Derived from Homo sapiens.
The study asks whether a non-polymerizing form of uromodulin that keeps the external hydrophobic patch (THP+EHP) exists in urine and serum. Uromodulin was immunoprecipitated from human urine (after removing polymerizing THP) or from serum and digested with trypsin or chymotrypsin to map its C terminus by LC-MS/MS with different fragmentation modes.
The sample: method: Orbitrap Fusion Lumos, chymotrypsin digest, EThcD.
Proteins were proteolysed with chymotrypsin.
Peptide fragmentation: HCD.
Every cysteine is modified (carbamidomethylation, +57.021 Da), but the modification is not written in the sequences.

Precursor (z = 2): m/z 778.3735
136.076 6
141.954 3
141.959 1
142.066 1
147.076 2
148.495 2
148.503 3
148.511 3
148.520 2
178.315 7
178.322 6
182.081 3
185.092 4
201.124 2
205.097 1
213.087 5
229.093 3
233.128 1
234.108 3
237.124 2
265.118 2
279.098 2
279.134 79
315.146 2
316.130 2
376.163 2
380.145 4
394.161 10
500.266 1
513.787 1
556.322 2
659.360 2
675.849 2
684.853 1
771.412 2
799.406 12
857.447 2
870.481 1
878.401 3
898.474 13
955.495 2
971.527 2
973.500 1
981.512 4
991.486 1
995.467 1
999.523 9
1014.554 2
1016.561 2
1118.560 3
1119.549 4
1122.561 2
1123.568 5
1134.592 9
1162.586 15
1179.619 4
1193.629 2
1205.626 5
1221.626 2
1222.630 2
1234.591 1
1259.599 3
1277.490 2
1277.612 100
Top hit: GTGAIRNEVTYDPY 99%
Modified residues: none; Elemental formula: C68H102N18O24; Calculated mass: 1554.7314 Da; Error: +0.6 ppm; Backbone bonds with an ion: 7 of 13; Residues the ladder does not order: G1-R6, N7-E8
Fragment ions:
* 182.081 = y1 +Y
* 279.134 = y2 +P
* 394.161 = y3 +D
* 556.322 = b6
* 799.406 = b8 +NE
* 898.474 = b9 +V
* 999.523 = b10 +T
* 500.266 = b10(2+)
* 1162.586 = b11 +Y
* 1277.612 = b12 +D
* 981.512 = b10-H2O
* 1259.599 = b12-H2O
* 771.412 = a8
* 870.481 = a9
* 971.527 = a10
* 1134.592 = a11
* 185.092 = int(DP-CO)
* 201.124 = int(VT)
* 213.087 = int(DP)
* 237.124 = int(TY-CO)
* 265.118 = int(TY)
* 279.098 = int(YD)
* 380.145 = int(TYD)
* 136.076 = imm. Y